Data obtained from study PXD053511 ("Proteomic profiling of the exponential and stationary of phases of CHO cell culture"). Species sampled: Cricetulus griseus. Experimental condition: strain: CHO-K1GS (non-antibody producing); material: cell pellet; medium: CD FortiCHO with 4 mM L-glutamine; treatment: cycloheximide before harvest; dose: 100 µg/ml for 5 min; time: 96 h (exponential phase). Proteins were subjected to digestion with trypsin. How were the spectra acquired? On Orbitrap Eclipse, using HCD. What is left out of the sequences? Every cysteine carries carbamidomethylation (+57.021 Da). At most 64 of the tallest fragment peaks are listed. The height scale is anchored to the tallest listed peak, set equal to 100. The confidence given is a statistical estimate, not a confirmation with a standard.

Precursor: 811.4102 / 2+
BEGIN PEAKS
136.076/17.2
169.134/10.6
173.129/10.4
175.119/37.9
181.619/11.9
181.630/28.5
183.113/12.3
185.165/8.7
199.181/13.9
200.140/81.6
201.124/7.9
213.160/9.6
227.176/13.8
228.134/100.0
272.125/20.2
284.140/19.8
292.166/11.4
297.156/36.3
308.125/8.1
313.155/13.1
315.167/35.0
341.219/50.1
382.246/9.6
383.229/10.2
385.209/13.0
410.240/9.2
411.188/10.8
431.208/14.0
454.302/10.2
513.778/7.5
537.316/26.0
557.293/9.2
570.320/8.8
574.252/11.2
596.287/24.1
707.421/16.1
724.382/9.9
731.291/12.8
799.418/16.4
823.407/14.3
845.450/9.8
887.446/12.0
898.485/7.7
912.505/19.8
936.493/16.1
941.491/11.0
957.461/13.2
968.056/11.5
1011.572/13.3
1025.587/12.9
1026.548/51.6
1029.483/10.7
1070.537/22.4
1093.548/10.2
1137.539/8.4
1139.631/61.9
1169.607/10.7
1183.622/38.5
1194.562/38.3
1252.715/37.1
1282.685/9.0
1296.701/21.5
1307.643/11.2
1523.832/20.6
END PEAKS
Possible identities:
1. LNSIGSYYKPWFF (0.99)
Modified residues: none
Calculated monoisotopic mass: 1620.7977 Da
Precursor mass error: +5.0 ppm
Intensity explained: 33%
Species: Cricetulus griseus
Peptide ends: one end was not made by the enzyme
Fragment assignments: 136.076 = Imm-Y; 200.140 = a2; 228.134 = b2; 297.156 = b3-H2O; 308.125 = int(GSY); 313.155 = y2; 315.167 = b3; 410.240 = b4-H2O; 431.208 = int(PWF); 596.287 = y4; 724.382 = y5; 887.446 = y6; 1137.539 = y8; 1194.562 = y9; 1307.643 = y10